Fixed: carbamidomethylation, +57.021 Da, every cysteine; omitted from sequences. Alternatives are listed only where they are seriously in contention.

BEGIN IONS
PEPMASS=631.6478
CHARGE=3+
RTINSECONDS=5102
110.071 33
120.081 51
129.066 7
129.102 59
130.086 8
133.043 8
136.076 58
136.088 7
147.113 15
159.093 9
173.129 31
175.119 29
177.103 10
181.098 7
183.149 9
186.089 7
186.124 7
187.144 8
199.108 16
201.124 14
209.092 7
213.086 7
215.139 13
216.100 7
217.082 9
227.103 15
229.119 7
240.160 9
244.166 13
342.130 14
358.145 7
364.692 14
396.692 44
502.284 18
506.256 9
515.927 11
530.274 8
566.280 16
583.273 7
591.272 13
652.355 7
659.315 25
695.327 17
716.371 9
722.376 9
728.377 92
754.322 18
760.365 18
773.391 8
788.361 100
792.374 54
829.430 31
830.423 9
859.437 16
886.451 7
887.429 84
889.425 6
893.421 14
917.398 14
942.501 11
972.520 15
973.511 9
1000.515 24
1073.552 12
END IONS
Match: MREIEEVLTPEMLM[Oxidation]R, medium; MREIEEVLTPEM[Oxidation]LMR, very low
Protein match: Kallistatin (SERPINA4, P29622) | Species: Homo sapiens | Neutral mass: 1891.922 Da
Assigned peaks (first sequence):
m/z 175.12: y1
m/z 358.15: internal-PEM
m/z 364.69: y6-CH4SO^2
m/z 396.69: y6^2
m/z 502.28: a4
m/z 530.27: b4
m/z 566.28: y4
m/z 659.32: b5
m/z 695.33: y5
m/z 728.38: y6-CH4SO
m/z 760.37: a6
m/z 788.36: b6
m/z 792.37: y6
m/z 859.44: a7
m/z 887.43: b7
m/z 893.42: y7
m/z 972.52: a8
m/z 1000.52: b8

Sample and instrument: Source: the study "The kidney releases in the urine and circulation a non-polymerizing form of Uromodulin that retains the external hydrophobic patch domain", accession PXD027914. The sample was sourced from Homo sapiens. Experimental condition: material: urine; method: Orbitrap Exploris 480, FAIMS 3 compensation voltages, 180 min gradient. Digestion was done with trypsin. These are HCD spectra.